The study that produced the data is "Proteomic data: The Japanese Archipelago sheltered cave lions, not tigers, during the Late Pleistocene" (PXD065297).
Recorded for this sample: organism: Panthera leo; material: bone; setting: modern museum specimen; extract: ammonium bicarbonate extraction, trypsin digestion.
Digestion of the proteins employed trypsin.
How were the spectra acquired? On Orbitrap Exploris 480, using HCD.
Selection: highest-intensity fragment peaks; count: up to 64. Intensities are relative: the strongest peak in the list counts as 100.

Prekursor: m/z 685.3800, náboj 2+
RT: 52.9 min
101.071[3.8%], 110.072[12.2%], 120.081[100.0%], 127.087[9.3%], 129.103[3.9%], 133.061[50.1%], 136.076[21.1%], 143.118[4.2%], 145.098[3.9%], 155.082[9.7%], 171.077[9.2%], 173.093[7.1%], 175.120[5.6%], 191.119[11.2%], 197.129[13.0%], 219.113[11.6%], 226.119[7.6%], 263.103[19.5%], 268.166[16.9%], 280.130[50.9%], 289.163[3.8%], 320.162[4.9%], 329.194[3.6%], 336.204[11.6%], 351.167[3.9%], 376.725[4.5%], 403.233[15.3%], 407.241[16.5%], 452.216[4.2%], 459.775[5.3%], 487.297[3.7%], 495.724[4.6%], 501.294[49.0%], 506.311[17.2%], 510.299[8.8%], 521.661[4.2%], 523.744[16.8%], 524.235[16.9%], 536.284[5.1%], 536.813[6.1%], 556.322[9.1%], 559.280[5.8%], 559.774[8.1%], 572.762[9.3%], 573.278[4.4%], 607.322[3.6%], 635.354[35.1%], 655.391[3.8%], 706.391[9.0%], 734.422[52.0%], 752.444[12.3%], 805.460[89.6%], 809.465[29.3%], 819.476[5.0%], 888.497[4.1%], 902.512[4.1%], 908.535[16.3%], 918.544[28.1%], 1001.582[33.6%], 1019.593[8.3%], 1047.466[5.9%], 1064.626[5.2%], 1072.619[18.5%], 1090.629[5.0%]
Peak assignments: H immonium 110.072, F immonium 120.081, y(1) 133.061, TA-CO internal 145.098, TA-H2O internal 155.082, TA internal 173.093, AF-CO internal 191.119, AF internal 219.113, y(2)-NH3 263.103, y(2) 280.130, TAF internal 320.162, b(3) 336.204, y(3) 351.167, b(8)++ 403.233, b(4) 407.241, y(4) 452.216, b(9)++ 459.775, b(10)-H2O++ 501.294, b(5) 506.311, b(10)++ 510.299, b(11)-H2O++ 536.813, b(6) 635.354, b(7) 734.422, b(8) 805.460, b(9) 918.544, b(10)-H2O 1001.582, b(10) 1019.593, b(11)-H2O 1072.619, b(11) 1090.629
Proposed sequence: VVHAVEVALTAFN
Match probability: 99%
Modifications: none | Intensity explained: 70% | Termini: one end was not made by the enzyme